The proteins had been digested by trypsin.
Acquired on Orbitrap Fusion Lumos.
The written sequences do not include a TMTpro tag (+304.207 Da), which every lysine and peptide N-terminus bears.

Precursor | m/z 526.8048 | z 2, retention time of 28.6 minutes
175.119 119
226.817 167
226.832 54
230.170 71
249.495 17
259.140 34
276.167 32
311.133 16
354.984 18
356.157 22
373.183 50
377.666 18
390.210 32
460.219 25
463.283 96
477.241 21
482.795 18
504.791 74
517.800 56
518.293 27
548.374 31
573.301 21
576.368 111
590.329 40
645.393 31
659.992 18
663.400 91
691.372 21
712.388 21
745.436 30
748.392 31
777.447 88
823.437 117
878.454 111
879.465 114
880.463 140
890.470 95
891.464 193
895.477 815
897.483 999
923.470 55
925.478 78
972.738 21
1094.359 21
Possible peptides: {"GTLSNTR": "99%"}
Mass error: +0.4 ppm; Share of listed intensity explained: 22%; Cleavages seen: 6 of 6; Neutral mass: 1051.595 Da
Matched peaks:
175.119 119 y1
226.817 167 n/a
226.832 54 n/a
230.170 71 n/a
249.495 17 n/a
259.140 34 y2-NH3
276.167 32 y2
311.133 16 n/a
354.984 18 n/a
356.157 22 n/a
373.183 50 y3-NH3
377.666 18 n/a
390.210 32 y3
460.219 25 y4-NH3
463.283 96 b2
477.241 21 y4
482.795 18 n/a
504.791 74 n/a
517.800 56 precursor-H2O(2+)
518.293 27 precursor-NH3(2+)
548.374 31 a3
573.301 21 y5-NH3
576.368 111 b3
590.329 40 y5
645.393 31 b4-H2O
659.992 18 n/a
663.400 91 b4
691.372 21 y6
712.388 21 n/a
745.436 30 n/a
748.392 31 n/a
777.447 88 b5
823.437 117 n/a
878.454 111 n/a
879.465 114 n/a
880.463 140 n/a
890.470 95 n/a
891.464 193 n/a
895.477 815 n/a
897.483 999 n/a
923.470 55 n/a
925.478 78 n/a
972.738 21 n/a
1094.359 21 n/a